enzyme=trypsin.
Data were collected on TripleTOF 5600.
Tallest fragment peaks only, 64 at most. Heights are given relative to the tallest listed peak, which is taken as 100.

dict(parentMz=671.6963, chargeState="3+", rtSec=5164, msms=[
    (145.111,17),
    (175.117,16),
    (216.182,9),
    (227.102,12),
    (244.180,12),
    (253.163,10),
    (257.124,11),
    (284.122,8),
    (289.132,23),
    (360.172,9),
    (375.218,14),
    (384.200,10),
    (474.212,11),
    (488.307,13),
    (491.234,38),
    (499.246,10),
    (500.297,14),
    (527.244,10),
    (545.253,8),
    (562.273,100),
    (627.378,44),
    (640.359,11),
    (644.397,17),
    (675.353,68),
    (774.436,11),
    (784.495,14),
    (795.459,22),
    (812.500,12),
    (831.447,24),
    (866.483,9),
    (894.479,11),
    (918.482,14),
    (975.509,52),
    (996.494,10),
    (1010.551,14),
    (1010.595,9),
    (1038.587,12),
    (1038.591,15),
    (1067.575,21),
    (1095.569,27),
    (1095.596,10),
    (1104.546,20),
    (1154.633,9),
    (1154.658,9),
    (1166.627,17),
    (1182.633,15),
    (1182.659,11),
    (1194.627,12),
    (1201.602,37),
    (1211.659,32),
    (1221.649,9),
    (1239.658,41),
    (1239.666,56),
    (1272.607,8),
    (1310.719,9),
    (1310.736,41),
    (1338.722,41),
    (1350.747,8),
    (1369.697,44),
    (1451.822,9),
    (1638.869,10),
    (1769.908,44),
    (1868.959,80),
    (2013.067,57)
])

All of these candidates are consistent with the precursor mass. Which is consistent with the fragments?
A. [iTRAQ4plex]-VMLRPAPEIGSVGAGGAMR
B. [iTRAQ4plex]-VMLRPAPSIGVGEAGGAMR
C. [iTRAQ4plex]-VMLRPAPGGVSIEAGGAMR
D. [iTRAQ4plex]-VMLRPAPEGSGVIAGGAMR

D.

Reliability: high
Interpreted peaks: 562.273 (y6); 675.353 (y7); 1239.666 (b11); 975.509 (y11); 1369.697 (y15); 627.378 (b4-NH3); 1769.908 (y18); 1310.736 (a12); 1338.722 (b12); 491.234 (y5); 1201.602 (y13); 831.447 (y9); 289.132 (y2-NH3); 795.459 (b6-NH3); 1104.546 (y12); 644.397 (b4); 175.117 (y1); 1182.633 (b10); 375.218 (b2); 918.482 (y10); 784.495 (a6); 488.307 (b3); 1038.587 (b8); 227.102 (internal-PE); 244.180 (b1); 812.500 (b6); 257.124 (internal-AGGA); 774.436 (y8); 474.212 (y5-NH3); 1095.596 (b9); 1638.869 (y17); 527.244 (internal-PEGSGV); 1221.649 (b11-H2O); 1010.595 (a8); 216.182 (a1); 1451.822 (b13); 360.172 (y3-NH3); 284.122 (internal-PEG); 545.253 (y6-NH3)